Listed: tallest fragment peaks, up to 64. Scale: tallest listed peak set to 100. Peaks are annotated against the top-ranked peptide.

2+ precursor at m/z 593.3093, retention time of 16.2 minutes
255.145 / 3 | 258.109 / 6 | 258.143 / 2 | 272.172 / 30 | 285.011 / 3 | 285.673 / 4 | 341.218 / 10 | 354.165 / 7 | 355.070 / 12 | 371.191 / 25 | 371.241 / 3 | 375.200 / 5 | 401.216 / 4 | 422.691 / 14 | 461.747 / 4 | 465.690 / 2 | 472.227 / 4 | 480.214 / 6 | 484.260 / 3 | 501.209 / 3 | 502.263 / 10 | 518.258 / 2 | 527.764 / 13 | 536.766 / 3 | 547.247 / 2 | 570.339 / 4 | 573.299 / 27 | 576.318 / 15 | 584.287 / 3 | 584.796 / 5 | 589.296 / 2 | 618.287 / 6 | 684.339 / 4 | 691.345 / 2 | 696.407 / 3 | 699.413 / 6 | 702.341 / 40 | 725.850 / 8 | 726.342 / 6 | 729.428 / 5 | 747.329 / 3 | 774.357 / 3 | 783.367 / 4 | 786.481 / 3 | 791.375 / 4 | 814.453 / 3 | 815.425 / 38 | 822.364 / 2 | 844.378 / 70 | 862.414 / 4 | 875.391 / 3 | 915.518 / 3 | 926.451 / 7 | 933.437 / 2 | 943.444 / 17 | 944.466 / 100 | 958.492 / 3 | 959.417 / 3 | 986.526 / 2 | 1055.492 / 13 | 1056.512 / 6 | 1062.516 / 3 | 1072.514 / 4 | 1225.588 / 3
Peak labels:
- y2 +PR, 272.172
- y3 +E, 401.216
- y4 +T, 502.263
- y5 +A, 573.299
- y6 +E, 702.341
- y7 +L, 815.425
- y8 +E, 944.466
- y9++ +Q, 536.766
- b3 +LQE, 371.191
- y2-NH3, 255.145
- y8-H2O, 926.451
- y9-NH3, 1055.492
- y9-H2O++, 527.764
- b3-NH3, 354.165
- p-NH3++, 584.796
- internal QE, 258.109
First choice: LQELEATEPR
Assignment confidence: firm, 99%
PTMs: none; Molecular formula: C50H84N14O19; Monoisotopic mass: 1184.6037 Da; Mass error: +0.3 ppm; Explained intensity: 54%; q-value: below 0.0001; Protein match: ATP-grasp domain-containing protein (MXAN_0885, Q1DDX7); Residues: 280-289; Organism: Myxococcus xanthus; Precursor neutral mass: 1184.604 Da; Order not fixed by the main ion series: P9-R10
Probably co-isolated: VLNPQYGEGKDPGFQK (3+, m/z 592.97): y5 576.318, y6 691.345, y10 1062.516, y11 1225.588

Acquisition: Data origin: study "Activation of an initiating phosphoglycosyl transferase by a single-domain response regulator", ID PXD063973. In terms of species, the sample is from Myxococcus xanthus DK 1622. The sample: strain: DK1622 background; material: cells. Proteolytic enzyme: trypsin. Data were collected with HCD fragmentation on Orbitrap Exploris 480.